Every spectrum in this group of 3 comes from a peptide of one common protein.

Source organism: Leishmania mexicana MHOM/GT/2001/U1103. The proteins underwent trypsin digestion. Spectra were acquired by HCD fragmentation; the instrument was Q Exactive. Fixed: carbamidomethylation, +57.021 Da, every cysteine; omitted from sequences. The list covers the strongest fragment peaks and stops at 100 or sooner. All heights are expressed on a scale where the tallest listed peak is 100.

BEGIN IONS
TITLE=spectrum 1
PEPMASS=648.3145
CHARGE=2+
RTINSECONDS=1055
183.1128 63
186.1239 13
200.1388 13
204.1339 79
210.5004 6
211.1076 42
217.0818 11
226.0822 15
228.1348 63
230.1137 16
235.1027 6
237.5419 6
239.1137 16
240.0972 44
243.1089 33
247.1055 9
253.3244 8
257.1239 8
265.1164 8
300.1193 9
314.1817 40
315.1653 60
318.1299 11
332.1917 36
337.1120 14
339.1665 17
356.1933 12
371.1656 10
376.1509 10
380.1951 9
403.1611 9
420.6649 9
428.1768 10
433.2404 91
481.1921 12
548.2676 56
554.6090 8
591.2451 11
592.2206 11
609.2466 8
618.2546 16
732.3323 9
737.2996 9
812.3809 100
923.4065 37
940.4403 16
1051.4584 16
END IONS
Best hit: LNQQYTDTQGK [0.99]
Matched peaks:
y2-H2O 186.1239
a2 200.1388
y2 204.1339
b2-NH3 211.1076
int(TD) 217.0818
b2 228.1348
int(TQ) 230.1137
int(NQ) 243.1089
int(YT-H2O) 247.1055
int(QQ) 257.1239
int(YT) 265.1164
int(TDT-H2O) 300.1193
y3-H2O 314.1817
y3-NH3 315.1653
int(TDT) 318.1299
y3 332.1917
b3-NH3 339.1665
b3 356.1933
int(NQQ) 371.1656
y4 433.2404
int(YTDT) 481.1921
y5 548.2676
y7 812.3809
y8-NH3 923.4065
y8 940.4403
y9-NH3 1051.4584

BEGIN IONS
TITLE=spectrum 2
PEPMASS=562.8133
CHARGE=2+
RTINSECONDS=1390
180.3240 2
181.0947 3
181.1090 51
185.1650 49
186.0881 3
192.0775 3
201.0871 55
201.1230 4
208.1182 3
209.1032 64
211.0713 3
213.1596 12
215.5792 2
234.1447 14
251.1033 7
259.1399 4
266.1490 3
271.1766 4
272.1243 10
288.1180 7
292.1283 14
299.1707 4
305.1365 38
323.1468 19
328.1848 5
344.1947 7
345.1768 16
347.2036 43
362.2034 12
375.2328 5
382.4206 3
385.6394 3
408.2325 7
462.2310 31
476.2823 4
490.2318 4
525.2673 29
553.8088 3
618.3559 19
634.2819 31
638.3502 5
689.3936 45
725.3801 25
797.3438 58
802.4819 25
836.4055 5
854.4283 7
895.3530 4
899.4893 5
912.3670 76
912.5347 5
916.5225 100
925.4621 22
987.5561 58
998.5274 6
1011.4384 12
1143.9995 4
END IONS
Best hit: HANIAAATSIR [0.99]
Matched peaks:
a2 181.1090
int(AN) 186.0881
int(SI) 201.1230
b2 209.1032
y2-NH3 271.1766
int(ANI) 299.1707
b3-H2O 305.1365
b3 323.1468
y3 375.2328
y4 476.2823
prec-H2O²⁺ 553.8088
y6 618.3559
y7 689.3936
y8 802.4819
y9-NH3 899.4893
y9 916.5225
y10 987.5561
Probably mixed in: AEAESLYQSK, 2+, precursor 563.28. Ions: b2 201.0871, y2 234.1447, b3 272.1243, y3 362.2034, y4 525.2673, y5 638.3502, y6 725.3801, y7 854.4283, y8 925.4621

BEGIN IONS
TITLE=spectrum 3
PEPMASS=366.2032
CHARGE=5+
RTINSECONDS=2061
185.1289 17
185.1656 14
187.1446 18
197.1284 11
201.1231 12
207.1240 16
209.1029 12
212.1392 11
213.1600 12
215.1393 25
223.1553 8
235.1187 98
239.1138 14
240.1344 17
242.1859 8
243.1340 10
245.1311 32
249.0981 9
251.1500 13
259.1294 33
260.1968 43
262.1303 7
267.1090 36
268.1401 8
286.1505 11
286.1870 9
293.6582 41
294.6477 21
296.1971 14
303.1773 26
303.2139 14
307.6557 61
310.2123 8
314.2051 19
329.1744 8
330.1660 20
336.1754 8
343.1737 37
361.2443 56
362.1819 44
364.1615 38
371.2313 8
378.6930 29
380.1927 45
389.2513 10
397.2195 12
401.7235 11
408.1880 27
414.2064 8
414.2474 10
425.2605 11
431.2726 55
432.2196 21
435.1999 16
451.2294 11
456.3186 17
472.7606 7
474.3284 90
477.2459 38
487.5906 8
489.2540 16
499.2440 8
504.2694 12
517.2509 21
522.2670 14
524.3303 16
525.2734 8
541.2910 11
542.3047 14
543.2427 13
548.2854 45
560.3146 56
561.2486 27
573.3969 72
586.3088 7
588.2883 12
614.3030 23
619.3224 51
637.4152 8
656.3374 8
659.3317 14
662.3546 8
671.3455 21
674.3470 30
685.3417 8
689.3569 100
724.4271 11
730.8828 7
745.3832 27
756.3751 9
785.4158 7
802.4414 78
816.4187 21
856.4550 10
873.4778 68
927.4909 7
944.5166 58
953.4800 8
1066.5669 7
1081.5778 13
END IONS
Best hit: LGVPHELHAALEEQRK [0.99]
Matched peaks:
a3 242.1859
y2-NH3 286.1870
y2 303.2139
y5-H2O²⁺ 336.1754
int(HEL-H2O) 362.1819
int(PHE) 364.1615
int(HEL) 380.1927
y6²⁺ 401.7235
int(EQR) 414.2064
y3-NH3 414.2474
y3 431.2726
int(ELHA) 451.2294
y8²⁺ 472.7606
int(PHEL) 477.2459
y12³⁺ 487.5906
b10-H2O²⁺ 504.2694
int(HELH) 517.2509
y9²⁺ 541.2910
y4-H2O 542.3047
y4 560.3146
int(PHELH) 614.3030
y11²⁺ 662.3546
y5-H2O 671.3455
int(PHELHA) 685.3417
y5 689.3569
y12²⁺ 730.8828
y6-NH3 785.4158
y6 802.4414
y7-NH3 856.4550
y7 873.4778
y8-NH3 927.4909
y8 944.5166
y9 1081.5778

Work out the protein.
Dynein regulatory complex protein 1 C-terminal domain-containing protein (LMXM_36_6590, E9AU95).

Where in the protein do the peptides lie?
HANIAAATSIR (62-72), LGVPHELHAALEEQRK (119-134), LNQQYTDTQGK (348-358).

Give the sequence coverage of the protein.
Coverage by residue: 38 of 648 (6%).